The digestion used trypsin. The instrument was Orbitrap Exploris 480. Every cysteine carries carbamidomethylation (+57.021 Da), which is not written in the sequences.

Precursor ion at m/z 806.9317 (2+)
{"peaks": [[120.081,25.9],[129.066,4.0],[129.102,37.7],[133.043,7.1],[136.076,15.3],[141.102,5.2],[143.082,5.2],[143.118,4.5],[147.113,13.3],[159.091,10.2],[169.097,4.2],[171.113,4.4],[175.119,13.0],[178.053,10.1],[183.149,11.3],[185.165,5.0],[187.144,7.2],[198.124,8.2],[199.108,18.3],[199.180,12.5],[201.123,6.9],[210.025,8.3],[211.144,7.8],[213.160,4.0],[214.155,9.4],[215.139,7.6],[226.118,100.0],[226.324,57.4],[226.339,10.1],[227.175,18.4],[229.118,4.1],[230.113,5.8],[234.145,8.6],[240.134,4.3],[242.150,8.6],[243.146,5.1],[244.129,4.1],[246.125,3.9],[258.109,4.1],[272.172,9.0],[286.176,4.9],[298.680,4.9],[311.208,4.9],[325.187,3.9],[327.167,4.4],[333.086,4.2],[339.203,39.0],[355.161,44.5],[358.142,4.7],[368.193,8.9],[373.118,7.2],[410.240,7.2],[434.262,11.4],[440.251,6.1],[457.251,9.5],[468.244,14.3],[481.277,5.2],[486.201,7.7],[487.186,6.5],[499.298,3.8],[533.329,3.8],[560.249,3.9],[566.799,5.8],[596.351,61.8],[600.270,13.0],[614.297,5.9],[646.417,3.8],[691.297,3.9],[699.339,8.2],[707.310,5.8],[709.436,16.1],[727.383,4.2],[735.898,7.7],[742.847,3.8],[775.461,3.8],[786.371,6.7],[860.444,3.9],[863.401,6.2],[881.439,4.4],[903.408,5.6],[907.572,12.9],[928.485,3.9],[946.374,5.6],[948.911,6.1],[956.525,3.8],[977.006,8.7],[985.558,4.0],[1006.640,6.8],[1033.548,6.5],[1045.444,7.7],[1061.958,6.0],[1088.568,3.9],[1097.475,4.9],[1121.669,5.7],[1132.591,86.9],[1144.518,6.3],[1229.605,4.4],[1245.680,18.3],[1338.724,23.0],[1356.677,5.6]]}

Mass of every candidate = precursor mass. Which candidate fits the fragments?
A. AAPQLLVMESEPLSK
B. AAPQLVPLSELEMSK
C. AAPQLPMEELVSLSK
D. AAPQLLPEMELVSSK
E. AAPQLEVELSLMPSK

AAPQLPMEELVSLSK, option C. b and y ions that find a matching peak: 10 for A, 10 for B, 14 for C, 11 for D and 10 for E.

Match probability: 99%
Marked peaks: 129.102: y1-H2O+ | 143.082: b2+ | 147.113: y1+ | 234.145: y2+ | 240.134: b3+ | 368.193: b4+ | 434.262: y4+ | 481.277: b5+ | 533.329: y5+ | 566.799: y10++ | 646.417: y6+ | 727.383: y13-NH3++ | 735.898: y13++ | 775.461: y7+ | 1132.591: y10+ | 1245.680: y11+